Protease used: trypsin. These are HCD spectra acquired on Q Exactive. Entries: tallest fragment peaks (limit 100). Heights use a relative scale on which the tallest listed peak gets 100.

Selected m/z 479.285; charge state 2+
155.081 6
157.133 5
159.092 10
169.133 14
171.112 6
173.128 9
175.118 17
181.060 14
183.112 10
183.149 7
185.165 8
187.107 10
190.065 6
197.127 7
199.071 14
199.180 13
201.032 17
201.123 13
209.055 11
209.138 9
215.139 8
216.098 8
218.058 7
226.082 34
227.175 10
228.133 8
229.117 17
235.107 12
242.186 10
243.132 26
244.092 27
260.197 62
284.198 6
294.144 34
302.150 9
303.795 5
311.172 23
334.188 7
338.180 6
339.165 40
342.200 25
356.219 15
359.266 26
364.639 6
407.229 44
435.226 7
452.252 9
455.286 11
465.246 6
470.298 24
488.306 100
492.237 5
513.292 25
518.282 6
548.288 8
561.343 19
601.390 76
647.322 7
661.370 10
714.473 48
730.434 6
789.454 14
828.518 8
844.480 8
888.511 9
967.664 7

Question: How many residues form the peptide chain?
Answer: Its length is 8 residues.

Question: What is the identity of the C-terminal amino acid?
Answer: The residue is lysine (K).

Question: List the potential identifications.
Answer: ENLLEVLK, firm, 99%

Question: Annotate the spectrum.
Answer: 199.180 = internal LL-CO | 201.123 = internal EV-CO | 215.139 = internal LE-CO | 216.098 = a2 | 226.082 = b2-H2O | 227.175 = internal LL | 228.133 = internal NL | 229.117 = internal EV | 242.186 = y2-H2O | 243.132 = internal LE | 244.092 = b2 | 260.197 = y2 | 339.165 = b3-H2O | 342.200 = internal LEV | 356.219 = internal LLE | 359.266 = y3 | 452.252 = b4-H2O | 455.286 = internal LLEV | 470.298 = y4-H2O | 488.306 = y4 | 601.390 = y5 | 714.473 = y6 | 828.518 = y7

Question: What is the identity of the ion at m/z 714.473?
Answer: m/z 714.473 is assigned as y6, that is, the last 6 residues (LLEVLK), charge 1+.